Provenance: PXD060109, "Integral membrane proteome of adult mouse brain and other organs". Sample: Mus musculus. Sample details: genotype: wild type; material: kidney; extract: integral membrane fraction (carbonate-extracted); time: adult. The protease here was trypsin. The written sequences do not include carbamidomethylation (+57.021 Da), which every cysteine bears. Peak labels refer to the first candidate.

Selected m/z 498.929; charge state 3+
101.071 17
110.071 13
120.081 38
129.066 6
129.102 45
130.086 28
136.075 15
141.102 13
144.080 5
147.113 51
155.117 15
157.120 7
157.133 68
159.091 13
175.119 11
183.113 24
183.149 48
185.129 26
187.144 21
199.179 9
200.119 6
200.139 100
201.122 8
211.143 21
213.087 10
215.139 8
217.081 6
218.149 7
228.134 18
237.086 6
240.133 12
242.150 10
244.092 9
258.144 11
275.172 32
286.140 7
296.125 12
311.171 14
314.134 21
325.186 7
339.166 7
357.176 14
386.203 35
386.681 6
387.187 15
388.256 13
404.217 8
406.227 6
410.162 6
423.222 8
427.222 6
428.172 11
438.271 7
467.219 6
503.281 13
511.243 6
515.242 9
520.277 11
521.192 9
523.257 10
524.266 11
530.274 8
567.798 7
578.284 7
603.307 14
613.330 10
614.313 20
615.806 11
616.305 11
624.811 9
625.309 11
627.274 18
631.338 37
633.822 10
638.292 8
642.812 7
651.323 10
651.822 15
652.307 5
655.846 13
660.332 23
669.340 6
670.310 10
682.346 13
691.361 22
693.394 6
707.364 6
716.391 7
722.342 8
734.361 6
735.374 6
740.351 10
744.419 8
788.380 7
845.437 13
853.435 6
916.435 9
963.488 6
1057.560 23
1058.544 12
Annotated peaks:
147.113 → y1
218.149 → y2
275.172 → y3
428.172 → y4
627.274 → y6
740.351 → y7
853.435 → y8
427.222 → y8++
185.129 → b2
129.102 → y1-H2O
130.086 → y1-NH3
200.139 → y2-H2O
201.122 → y2-NH3
258.144 → y3-NH3
410.162 → y4-H2O
722.342 → y7-H2O
963.488 → y9-H2O
682.346 → y13-H2O++
157.133 → a2
101.071 → imm(Q)
Leading candidate: LADTLQILAQEGAK and an aluminium ion in place of three protons (+23.958 Da), position not fixed by the fragments, high, 90%
Protein: Glutathione hydrolase 1 proenzyme (Ggt1, Q60928); Protein positions: 212-225